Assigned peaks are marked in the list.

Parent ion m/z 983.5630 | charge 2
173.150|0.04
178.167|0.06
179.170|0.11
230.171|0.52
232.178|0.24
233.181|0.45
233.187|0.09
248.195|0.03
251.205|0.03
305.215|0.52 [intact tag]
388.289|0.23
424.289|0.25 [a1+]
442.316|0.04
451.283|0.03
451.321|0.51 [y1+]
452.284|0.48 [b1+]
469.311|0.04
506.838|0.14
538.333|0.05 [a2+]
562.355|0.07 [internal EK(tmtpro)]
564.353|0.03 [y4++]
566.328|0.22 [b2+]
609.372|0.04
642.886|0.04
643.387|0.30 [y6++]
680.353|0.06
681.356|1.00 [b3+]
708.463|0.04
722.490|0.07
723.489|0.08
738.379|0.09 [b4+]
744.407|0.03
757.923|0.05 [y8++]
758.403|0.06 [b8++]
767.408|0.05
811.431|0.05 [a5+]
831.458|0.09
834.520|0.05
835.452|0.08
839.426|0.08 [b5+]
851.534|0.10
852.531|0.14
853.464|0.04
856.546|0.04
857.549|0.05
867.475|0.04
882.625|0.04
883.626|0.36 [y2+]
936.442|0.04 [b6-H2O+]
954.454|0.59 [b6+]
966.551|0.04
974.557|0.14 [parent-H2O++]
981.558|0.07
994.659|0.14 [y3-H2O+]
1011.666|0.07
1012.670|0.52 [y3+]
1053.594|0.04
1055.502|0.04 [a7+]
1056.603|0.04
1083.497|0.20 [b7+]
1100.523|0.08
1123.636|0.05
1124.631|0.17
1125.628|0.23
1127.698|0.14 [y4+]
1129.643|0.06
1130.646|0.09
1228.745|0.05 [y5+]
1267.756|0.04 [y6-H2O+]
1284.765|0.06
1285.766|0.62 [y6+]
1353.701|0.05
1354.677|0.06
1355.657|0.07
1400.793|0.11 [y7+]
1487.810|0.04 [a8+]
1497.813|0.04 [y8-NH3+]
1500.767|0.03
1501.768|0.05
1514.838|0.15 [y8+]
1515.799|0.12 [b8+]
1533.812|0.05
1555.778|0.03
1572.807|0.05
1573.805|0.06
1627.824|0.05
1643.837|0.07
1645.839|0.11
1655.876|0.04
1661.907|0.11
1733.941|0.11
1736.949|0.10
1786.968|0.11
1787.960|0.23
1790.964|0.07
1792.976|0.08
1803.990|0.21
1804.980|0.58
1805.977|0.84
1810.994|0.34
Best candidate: (tmtpro)-FNDGTDEK(tmtpro)K(tmtpro)
Certainty: confident, 99%
Mods: a TMTpro tag on the N-terminus, a TMTpro tag on K8 and a TMTpro tag on K9
Formula: C68[13C]21H143N15[15N]6O27
Precursor mass error: +6.4 ppm
Matched intensity: 48%
Backbone bonds with an ion: 8 of 8
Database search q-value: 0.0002
Protein match: ATP synthase F(1) complex subunit alpha, mitochondrial (Atp5f1a, Q03265)
Position in protein: 232-240
Organism: Mus musculus
Residues the ladder does not order: none

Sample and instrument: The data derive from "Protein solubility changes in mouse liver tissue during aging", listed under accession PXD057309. Sample: Mus musculus. Sample conditions: run type: fraction series; material: liver; fraction: 40. Digest: trypsin. Which instrument and fragmentation? Orbitrap Exploris 480 and HCD.